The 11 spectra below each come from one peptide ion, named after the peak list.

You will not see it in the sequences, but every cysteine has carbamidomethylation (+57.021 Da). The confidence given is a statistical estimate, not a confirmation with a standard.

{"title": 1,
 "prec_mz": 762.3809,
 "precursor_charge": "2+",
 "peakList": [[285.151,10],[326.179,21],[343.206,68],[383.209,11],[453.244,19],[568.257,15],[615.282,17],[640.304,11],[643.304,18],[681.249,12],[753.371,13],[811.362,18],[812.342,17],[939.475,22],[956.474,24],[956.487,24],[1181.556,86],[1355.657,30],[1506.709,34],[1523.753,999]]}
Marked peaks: 326.179 y3-17, 343.206 y3, 453.244 b6, 753.371 precursor-18^2+, 811.362 b10, 939.475 y9-17, 956.487 y9, 1181.556 b13, 1355.657 y14, 1523.753 precursor
ID: APAAAADAGDVRDPAR (90%)
Molecular formula: C62H102N22O23 | Theoretical neutral mass: 1522.7488 Da | Matched intensity: 89%

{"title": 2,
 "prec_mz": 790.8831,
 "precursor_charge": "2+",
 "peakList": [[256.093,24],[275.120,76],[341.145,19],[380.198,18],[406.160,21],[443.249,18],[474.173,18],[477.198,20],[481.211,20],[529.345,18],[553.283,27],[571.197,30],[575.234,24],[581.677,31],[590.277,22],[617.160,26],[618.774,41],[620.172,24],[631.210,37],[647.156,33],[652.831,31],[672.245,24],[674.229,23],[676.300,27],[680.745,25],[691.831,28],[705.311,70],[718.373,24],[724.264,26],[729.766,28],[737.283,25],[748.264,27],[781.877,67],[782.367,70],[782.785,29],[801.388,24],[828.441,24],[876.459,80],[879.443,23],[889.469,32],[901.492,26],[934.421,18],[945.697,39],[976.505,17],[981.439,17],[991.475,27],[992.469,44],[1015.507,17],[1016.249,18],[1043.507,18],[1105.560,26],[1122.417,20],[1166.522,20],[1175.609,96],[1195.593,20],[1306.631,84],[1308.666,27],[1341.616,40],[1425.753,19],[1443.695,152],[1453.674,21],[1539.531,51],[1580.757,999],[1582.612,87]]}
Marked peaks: 275.120 b2, 406.160 b3, 477.198 b4, 590.277 b5, 705.311 b6, 718.373 y7, 781.877 precursor-18^2+, 782.367 precursor-17^2+, 876.459 y9, 934.421 b9, 991.475 y10, 1175.609 y12, 1306.631 y13, 1443.695 y14, 1580.757 precursor
ID: HHMALDSAASQLSGR (99%)
Molecular formula: C64H105N23O22S | Theoretical neutral mass: 1579.7525 Da | Matched intensity: 58%

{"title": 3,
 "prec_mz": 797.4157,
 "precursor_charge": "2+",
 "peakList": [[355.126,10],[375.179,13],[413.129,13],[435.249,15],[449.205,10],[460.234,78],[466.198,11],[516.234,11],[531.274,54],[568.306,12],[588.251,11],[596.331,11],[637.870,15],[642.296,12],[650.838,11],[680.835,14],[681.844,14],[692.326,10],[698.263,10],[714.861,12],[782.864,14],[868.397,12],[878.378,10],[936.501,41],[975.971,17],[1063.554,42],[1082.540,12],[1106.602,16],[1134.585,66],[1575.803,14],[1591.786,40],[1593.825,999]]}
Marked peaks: 460.234 y4, 531.274 y5, 642.296 y6-17, 650.838 y11-17^2+, 680.835 b11^2+, 1063.554 b8, 1134.585 b9, 1593.825 precursor
ID: YIERPYLQAPESK (90%)
Molecular formula: C73H112N18O22 | Theoretical neutral mass: 1592.8199 Da | Matched intensity: 78%

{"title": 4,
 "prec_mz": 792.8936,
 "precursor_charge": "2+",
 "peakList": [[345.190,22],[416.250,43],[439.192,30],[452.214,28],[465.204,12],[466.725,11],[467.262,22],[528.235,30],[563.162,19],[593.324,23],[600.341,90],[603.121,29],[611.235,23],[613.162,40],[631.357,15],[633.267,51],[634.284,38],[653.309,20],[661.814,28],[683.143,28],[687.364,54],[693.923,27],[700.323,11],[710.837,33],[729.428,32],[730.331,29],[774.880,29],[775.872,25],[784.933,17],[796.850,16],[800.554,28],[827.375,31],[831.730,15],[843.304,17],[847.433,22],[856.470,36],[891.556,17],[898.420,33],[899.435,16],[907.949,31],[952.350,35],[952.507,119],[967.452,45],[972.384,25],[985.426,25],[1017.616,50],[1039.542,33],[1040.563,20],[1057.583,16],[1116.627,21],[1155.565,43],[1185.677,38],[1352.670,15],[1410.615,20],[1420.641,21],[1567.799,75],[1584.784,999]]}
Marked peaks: 416.250 y4, 528.235 b5-18, 600.341 y6, 687.364 y7, 710.837 b15-18^2+, 730.331 b7, 827.375 b8, 898.420 b9, 952.507 y10, 967.452 b10-18, 1039.542 y11, 1584.784 precursor
ID: KSQSDSPPASPSPTAK (90%)
Molecular formula: C66H109N19O26 | Theoretical neutral mass: 1583.7791 Da | Matched intensity: 57%

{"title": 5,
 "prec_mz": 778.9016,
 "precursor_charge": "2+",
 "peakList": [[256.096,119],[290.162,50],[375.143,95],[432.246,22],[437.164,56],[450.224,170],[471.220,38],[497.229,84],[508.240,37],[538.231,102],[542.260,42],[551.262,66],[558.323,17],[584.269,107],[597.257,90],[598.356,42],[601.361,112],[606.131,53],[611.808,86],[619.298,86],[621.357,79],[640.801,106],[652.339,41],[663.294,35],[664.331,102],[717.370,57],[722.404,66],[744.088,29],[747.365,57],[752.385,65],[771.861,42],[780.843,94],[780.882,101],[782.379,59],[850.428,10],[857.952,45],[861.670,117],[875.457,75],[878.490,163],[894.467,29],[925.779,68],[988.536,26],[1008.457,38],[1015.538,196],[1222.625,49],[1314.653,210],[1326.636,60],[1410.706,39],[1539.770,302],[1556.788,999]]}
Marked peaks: 450.224 y4, 471.220 b4, 542.260 b5, 551.262 y5, 611.808 b11^2+, 878.490 y8, 988.536 b9-18, 1015.538 y9, 1222.625 b11, 1314.653 y12, 1410.706 b13, 1556.788 precursor
ID: EINNAHTILTDTSK (99%)
Molecular formula: C65H109N19O25 | Theoretical neutral mass: 1555.7842 Da | Matched intensity: 43%

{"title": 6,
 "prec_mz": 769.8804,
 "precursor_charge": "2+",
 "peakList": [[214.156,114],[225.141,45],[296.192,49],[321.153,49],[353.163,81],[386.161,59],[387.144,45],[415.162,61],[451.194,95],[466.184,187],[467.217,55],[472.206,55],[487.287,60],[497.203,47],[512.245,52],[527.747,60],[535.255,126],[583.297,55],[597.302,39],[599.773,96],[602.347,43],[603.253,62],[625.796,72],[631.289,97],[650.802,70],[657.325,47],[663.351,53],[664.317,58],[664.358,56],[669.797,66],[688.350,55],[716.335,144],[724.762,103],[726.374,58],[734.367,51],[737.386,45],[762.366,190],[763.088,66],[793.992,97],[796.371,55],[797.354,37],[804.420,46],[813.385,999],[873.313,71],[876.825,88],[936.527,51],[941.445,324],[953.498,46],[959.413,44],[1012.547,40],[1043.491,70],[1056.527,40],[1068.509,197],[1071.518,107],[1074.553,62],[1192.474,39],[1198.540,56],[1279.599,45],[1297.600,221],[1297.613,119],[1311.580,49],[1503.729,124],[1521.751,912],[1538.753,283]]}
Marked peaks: 214.156 a2, 466.184 y3, 535.255 y8^2+, 599.773 y9^2+, 603.253 y4, 716.335 y5, 726.374 b6, 796.371 y6-17, 813.385 y6, 936.527 b8, 941.445 y7, 1056.527 b9-17, 1198.540 y9, 1279.599 y10-18, 1297.613 y10, 1538.753 precursor
ID: QLVEQQPIHMCR (99%)
Molecular formula: C64H107N21O19S2 | Theoretical neutral mass: 1537.7494 Da | Matched intensity: 39%

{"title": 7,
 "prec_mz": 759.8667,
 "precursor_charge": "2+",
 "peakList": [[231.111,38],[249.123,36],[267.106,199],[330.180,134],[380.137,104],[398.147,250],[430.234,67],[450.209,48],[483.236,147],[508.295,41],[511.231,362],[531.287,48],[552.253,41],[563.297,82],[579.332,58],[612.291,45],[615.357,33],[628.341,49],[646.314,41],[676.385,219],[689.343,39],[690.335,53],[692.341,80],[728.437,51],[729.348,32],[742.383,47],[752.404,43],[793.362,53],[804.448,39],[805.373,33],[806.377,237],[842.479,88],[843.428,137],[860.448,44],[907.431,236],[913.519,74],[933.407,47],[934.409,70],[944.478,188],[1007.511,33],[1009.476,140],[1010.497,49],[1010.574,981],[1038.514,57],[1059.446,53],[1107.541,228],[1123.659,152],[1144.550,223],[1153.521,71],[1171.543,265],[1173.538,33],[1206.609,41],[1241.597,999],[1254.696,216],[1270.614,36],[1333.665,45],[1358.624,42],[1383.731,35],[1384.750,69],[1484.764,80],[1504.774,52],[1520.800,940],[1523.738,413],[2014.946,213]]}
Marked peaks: 231.111 b2-18, 249.123 b2, 330.180 b3-18, 450.209 y3, 563.297 y4, 628.341 y5-64, 692.341 y5, 742.383 y6-64, 806.377 y6, 843.428 y7-64, 907.431 y7, 944.478 y8-64, 1107.541 y9-64, 1153.521 y9-18, 1171.543 y9, 1206.609 y10-64, 1270.614 y10
ID: FTVYTTNELQM[+15.9949]R (90%)
Molecular formula: C66H103N17O22S | Theoretical neutral mass: 1517.7184 Da | Matched intensity: 21%

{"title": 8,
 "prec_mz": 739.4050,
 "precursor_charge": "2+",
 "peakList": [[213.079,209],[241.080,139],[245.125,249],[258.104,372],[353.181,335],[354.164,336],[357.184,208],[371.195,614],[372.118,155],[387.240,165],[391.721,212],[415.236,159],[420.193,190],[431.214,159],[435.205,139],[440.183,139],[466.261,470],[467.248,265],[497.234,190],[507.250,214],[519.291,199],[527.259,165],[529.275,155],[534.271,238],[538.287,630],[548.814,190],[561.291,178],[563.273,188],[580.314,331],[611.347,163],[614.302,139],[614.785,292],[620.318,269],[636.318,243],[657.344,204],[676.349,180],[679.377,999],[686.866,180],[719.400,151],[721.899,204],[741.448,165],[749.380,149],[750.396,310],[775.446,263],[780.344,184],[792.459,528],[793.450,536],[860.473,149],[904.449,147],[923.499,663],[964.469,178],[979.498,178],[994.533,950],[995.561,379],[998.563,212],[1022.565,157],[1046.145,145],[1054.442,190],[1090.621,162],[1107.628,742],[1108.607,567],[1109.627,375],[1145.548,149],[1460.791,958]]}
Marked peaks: 241.080 b2-17, 258.104 b2, 353.181 b3-18, 354.164 b3-17, 371.195 b3, 415.236 int. AMLV, 466.261 y4, 467.248 b4-17, 538.287 b5-17, 563.273 y5-17, 580.314 y5, 679.377 y6, 775.446 y7-17, 792.459 y7, 923.499 y8, 994.533 y9, 1107.628 y10
ID: QELLAMLVNFATK (99%)
Molecular formula: C67H112N16O19S | Theoretical neutral mass: 1476.8010 Da | Matched intensity: 43%

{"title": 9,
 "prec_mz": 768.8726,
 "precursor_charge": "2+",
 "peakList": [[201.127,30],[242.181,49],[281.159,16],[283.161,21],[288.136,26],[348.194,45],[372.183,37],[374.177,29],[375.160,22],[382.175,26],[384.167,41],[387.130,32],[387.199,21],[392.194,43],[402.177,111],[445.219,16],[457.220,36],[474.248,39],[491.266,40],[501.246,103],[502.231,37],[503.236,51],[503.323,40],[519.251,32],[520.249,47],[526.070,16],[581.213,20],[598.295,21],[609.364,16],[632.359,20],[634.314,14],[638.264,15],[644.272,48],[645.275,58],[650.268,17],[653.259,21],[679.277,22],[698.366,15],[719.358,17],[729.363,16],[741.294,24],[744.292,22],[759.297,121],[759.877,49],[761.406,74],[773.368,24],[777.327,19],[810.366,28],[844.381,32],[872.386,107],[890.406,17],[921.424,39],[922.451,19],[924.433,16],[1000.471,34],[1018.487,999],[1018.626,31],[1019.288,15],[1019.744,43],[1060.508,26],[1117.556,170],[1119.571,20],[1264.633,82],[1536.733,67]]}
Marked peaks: 348.194 int. TFV, 387.130 int. PCE, 402.177 b4-18, 501.246 b5-18, 502.231 b5-17, 503.323 y4, 519.251 b5, 598.295 b6-18, 632.359 y5, 644.272 int. PCEEK, 759.297 int. PCEEKD, 759.877 precursor-18^2+, 761.406 y6, 921.424 y7, 1000.471 y8-18, 1018.487 y8, 1117.556 y9, 1264.633 y10, 1536.733 precursor
ID: GNTFVPCEEKDLK (99%)
Molecular formula: C66H105N17O23S | Theoretical neutral mass: 1535.7290 Da | Matched intensity: 62%

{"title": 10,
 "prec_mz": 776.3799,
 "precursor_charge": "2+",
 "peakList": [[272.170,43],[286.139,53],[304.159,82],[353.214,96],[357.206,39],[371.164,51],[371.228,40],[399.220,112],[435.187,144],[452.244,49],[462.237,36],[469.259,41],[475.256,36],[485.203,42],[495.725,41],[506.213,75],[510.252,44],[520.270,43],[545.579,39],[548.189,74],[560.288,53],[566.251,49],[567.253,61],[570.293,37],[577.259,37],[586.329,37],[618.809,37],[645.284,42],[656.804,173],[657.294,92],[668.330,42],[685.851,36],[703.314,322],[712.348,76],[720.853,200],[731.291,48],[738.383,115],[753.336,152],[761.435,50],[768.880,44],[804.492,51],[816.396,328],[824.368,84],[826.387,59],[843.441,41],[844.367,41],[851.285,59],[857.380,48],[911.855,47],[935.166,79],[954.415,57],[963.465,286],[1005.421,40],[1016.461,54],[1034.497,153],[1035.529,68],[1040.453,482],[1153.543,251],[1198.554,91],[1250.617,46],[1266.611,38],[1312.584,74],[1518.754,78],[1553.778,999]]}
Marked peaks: 286.139 b3, 371.228 a4, 399.220 b4, 510.252 y4, 577.259 y10^2+, 753.336 y6, 824.368 y7, 1040.453 y9, 1153.543 y10, 1266.611 y11
ID: VDAIISEAQDAEYK (90%)
Molecular formula: C67H106N16O26 | Theoretical neutral mass: 1550.7464 Da | Matched intensity: 20%

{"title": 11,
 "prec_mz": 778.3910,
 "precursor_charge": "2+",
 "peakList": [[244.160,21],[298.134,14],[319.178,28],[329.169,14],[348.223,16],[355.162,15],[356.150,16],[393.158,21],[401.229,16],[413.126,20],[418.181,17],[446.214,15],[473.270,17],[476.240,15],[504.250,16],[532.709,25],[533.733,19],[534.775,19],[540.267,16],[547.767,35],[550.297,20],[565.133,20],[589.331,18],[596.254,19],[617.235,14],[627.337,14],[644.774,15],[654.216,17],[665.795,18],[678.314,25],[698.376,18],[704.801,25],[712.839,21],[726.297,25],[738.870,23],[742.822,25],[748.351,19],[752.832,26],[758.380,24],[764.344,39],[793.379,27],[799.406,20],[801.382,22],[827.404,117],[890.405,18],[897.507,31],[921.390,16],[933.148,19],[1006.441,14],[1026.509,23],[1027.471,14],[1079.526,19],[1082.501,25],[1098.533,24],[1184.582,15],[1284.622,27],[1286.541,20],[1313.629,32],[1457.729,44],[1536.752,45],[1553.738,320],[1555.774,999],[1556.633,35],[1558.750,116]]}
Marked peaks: 401.229 b3, 504.250 b9-18^2+, 540.267 b10-17^2+, 627.337 b5, 698.376 b6, 827.404 b7, 1026.509 y10, 1079.526 b10-17, 1555.774 precursor
ID: MLREPAEPTASEPK (90%)
Molecular formula: C66H110N18O23S | Theoretical neutral mass: 1554.7712 Da | Matched intensity: 44%

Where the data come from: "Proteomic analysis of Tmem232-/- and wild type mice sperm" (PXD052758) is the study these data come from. Organism of origin: Mus musculus. Protein digestion was performed with trypsin. The instrument used was timsTOF Pro. Multiply charged fragments may be listed at their singly charged m/z, since the data were charge-deconvoluted.